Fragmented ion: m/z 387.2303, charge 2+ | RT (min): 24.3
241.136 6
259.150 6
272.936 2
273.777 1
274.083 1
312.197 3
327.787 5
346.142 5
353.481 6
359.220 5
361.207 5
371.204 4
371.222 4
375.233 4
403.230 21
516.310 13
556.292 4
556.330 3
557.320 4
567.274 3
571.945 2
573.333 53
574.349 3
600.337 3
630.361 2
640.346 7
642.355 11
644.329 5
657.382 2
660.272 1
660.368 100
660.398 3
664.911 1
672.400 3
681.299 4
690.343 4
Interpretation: LSGLLDR, 0.98
PTMs: none; Calculated monoisotopic mass: 772.4443 Da; Precursor error: +2.3 ppm; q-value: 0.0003; Protein match: CBS domain protein (BruAb1_1332, Q57CG9); Residues: 456-462; Order taken from the database: L5-R7
Explained peaks:
y(6) 660.368
y(5) 573.333
y(3) 403.230
y(4) 516.310
y(6)-H2O 642.355
b(4) 371.222

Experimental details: The sample was taken from Brucella abortus. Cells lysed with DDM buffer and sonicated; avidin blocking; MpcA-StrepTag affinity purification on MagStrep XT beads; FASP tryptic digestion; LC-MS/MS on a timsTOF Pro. Conditions of this sample: material: cell lysate; extract: Strep-tag affinity pull-down of MpcA (MagStrep XT beads). Cleaved with trypsin. Instrument | timsTOF Pro.